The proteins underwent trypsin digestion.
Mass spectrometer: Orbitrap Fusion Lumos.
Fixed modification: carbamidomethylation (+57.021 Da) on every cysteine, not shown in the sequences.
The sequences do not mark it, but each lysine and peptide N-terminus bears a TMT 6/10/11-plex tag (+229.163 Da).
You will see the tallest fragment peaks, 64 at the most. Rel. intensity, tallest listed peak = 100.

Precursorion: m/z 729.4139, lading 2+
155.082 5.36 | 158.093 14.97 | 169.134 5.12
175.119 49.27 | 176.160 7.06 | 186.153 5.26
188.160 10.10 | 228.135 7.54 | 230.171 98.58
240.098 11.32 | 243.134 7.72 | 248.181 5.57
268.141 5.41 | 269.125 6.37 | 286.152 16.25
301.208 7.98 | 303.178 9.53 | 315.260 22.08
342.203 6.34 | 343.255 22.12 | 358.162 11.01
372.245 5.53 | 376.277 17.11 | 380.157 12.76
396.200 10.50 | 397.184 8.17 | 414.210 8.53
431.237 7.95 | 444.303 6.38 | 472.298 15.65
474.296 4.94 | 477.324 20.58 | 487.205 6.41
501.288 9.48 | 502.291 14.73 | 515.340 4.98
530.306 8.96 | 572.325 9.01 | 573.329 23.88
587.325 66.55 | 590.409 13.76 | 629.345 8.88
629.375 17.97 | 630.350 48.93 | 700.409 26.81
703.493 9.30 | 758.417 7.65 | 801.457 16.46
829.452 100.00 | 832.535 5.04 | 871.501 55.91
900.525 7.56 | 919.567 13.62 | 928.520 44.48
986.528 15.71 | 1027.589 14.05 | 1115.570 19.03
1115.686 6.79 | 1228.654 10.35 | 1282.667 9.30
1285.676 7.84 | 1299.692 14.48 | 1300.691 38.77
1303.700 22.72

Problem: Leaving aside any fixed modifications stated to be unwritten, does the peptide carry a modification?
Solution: No, there is none to report.

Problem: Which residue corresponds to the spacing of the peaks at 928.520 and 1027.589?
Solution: Taking the difference yields 99.069, in agreement with valine (V), residue mass 99.068.

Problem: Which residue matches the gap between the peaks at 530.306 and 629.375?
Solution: Peak-to-peak difference 99.069; matches valine (V), residue mass 99.068.

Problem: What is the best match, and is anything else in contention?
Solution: LEDLEVVQQR (99%)

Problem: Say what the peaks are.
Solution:
| m/z | ion |
|---|---|
| 158.093 | y_1-NH3 |
| 175.119 | y_1 |
| 228.135 | internal VQ |
| 230.171 | cleaved tag |
| 243.134 | internal LE |
| 286.152 | y_2-NH3 |
| 303.178 | y_2 |
| 315.260 | a_1 |
| 342.203 | internal LEV |
| 343.255 | b_1 |
| 358.162 | internal EDL |
| 414.210 | y_3-NH3 |
| 431.237 | y_3 |
| 444.303 | a_2 |
| 472.298 | b_2 |
| 487.205 | internal EDLE |
| 530.306 | y_4 |
| 587.325 | b_3 |
| 629.375 | y_5 |
| 700.409 | b_4 |
| 758.417 | y_6 |
| 801.457 | a_5 |
| 829.452 | b_5 |
| 871.501 | y_7 |
| 900.525 | a_6 |
| 928.520 | b_6 |
| 986.528 | y_8 |
| 1027.589 | b_7 |
| 1115.570 | y_9 |

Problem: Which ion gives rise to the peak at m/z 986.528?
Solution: The identity of the m/z 986.528 peak is y_8: the last 8 residues (DLEVVQQR), charge 1+.

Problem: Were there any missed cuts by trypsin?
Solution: There are none.